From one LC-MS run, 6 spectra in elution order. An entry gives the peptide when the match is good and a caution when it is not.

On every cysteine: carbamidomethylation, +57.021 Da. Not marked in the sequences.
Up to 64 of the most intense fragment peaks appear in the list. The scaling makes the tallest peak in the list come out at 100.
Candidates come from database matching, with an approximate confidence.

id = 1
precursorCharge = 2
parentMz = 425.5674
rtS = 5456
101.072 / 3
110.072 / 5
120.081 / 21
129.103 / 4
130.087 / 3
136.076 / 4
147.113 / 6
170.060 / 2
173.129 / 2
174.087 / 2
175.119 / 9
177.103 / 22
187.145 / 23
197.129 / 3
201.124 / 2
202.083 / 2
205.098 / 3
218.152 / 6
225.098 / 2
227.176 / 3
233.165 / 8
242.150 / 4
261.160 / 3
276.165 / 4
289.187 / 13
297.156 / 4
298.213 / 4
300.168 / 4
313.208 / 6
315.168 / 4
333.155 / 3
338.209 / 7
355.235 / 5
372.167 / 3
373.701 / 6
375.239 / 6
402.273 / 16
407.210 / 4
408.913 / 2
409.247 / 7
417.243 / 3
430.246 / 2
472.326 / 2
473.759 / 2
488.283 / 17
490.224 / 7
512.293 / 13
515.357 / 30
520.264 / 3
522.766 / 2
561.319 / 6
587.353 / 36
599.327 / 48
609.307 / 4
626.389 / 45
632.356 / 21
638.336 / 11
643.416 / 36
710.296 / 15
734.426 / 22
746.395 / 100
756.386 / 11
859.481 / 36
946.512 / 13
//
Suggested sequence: none found
Part of the spectrum fits: TINSLFSHVTR/3 at m/z 425.57, with y1 175.119, y2 276.165, y4 512.293, y5 599.327, y6 746.395, y7 859.481, y8 946.512

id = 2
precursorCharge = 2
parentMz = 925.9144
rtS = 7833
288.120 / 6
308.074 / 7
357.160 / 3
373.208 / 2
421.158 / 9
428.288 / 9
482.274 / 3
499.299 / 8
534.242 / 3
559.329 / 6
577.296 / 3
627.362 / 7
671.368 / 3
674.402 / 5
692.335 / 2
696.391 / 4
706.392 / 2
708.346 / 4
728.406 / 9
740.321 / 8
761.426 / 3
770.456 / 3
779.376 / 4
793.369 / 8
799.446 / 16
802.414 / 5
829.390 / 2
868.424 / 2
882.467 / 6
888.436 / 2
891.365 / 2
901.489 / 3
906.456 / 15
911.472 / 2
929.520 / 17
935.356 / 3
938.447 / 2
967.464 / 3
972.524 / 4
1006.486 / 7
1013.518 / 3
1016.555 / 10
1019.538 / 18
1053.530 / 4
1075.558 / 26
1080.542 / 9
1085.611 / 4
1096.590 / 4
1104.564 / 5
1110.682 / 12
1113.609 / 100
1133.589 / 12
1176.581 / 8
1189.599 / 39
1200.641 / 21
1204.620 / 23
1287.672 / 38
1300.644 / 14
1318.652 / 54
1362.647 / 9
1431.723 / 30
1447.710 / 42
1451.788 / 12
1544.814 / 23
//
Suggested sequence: SAENSGEYMWHMPLAK, 0.90
Chemical formula: C81H119N21O25S2
What each peak is:
| m/z | ion |
|---|---|
| 1362.647 | y11 |
| 428.288 | y4 |
| 1176.581 | y9 |
| 882.467 | y7 |
| 559.329 | y5 |
| 288.120 | b3 |
| 696.391 | y6 |
| 1013.518 | y8 |
Another precursor seems to contribute: VASEM(+15.99)IANLLTDSNSAAK/2 at m/z 925.96, with y6 577.296, y8 793.369, y9 906.456, y10 1019.538, y11 1133.589, y12 1204.620

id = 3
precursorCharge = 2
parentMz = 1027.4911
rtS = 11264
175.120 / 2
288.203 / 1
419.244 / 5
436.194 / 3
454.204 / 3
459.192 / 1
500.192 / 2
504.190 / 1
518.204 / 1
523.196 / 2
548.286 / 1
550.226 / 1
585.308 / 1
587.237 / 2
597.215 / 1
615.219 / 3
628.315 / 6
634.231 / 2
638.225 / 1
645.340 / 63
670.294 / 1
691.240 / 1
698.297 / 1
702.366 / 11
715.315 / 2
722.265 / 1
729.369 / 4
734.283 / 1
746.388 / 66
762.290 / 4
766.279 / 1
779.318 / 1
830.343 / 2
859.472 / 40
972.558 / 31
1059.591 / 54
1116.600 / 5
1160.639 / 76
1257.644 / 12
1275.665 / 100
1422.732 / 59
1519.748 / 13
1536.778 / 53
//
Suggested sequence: GAGAGGM(+15.99)NFDTSLITPEMLR, 0.99
Chemical formula: C86H140N24O30S2
What each peak is:
| m/z | ion |
|---|---|
| 1275.665 | y11 |
| 1160.639 | y10 |
| 746.388 | y6 |
| 645.340 | y5 |
| 1422.732 | y12 |
| 1059.591 | y9 |
| 1536.778 | y13 |
| 859.472 | y7 |
| 972.558 | y8 |
| 1519.748 | y13-NH3 |
| 1257.644 | y11-H2O |
| 628.315 | y5-NH3 |
| 419.244 | y3 |
| 762.290 | b9-NH3 |
| 729.369 | y6-NH3 |
| 615.219 | b8-NH3 |
| 454.204 | b7-CH4SO |
| 715.315 | b9-CH4SO |
| 500.192 | b7-H2O |
| 175.120 | y1 |
| 830.343 | b10-CH4SO |
| 548.286 | y4 |
| 518.204 | b7 |
| 779.318 | b9 |
| 459.192 | int TPEM |
| 288.203 | y2 |

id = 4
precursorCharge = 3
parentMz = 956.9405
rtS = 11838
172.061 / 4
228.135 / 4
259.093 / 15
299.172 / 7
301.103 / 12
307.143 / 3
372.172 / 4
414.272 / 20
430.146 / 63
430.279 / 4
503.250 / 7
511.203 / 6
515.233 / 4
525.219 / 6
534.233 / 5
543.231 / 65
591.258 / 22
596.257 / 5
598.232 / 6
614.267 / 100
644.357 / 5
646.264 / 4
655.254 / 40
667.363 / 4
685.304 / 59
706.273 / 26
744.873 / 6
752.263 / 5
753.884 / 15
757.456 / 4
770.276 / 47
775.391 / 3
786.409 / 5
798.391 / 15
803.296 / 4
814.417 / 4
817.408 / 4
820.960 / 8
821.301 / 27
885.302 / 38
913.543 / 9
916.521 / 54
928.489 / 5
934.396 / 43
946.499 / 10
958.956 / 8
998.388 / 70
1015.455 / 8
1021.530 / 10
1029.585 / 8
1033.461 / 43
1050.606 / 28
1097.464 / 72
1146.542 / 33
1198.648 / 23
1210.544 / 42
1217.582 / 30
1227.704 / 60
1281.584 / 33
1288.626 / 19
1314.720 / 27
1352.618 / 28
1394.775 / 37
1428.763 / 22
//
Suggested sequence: no confident match

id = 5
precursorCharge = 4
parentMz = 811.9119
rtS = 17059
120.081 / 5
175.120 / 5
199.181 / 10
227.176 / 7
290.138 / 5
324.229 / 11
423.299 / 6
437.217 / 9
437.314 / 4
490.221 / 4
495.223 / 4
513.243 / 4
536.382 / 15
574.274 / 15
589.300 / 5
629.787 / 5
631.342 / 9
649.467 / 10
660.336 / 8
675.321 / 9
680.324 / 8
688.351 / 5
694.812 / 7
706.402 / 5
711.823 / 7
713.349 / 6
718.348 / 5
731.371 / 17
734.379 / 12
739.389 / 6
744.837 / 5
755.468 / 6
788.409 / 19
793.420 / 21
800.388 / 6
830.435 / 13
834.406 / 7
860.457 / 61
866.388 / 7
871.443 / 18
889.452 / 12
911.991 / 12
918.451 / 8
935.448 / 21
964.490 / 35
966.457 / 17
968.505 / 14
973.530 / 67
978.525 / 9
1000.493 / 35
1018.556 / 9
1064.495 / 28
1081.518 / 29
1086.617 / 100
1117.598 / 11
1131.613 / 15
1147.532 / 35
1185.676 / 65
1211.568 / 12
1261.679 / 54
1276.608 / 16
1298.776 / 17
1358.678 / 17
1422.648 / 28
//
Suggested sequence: unidentified

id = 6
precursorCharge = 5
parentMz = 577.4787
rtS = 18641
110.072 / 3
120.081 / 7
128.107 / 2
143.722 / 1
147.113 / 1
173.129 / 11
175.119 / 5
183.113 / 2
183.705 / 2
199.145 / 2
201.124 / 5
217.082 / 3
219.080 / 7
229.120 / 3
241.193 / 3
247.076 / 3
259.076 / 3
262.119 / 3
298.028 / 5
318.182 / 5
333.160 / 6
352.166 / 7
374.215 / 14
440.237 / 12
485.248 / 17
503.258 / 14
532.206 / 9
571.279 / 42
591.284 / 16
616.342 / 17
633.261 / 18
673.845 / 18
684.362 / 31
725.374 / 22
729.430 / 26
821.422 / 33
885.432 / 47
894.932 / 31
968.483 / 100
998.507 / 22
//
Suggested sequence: DMTDLGVVSLEM(+15.99)ETHQIFHLMHQR, 0.85
Chemical formula: C123H195N35O39S3; Protein match: Phosphorylase family protein (BN1205_094720, A0A0F7V4E5)
What each peak is:
| m/z | ion |
|---|---|
| 968.483 | y7 |
| 571.279 | y4 |
| 821.422 | y6 |
| 684.362 | y5 |
| 633.261 | b6 |
| 673.845 | y10++ |
| 440.237 | y3 |
| 173.129 | int SL-CO |
| 120.081 | Imm-F |
| 219.080 | a2 |
| 175.119 | y1 |
| 201.124 | int SL |
| 247.076 | b2 |
| 110.072 | Imm-H |
| 229.120 | int DL |
| 217.082 | int TD |
| 199.145 | int VV |
| 183.113 | int SL-H2O |

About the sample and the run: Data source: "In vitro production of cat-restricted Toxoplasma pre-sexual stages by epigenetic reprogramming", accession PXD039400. Species in the dataset: Homo sapiens and Toxoplasma gondii RH. Sample details: strain: RH AP2XII-1 mAID / AP2XI-2 mAID; material: infected human foreskin fibroblast cells; genotype: AP2XII-1 and AP2XI-2 conditional double knockdown (auxin-inducible degron); treatment: indole-3-acetic acid (AP2 depletion); time: 48 h; medium: DMEM with 10% fetal bovine serum. Enzymatic digestion was performed using trypsin. MS/MS acquired on Q Exactive HF.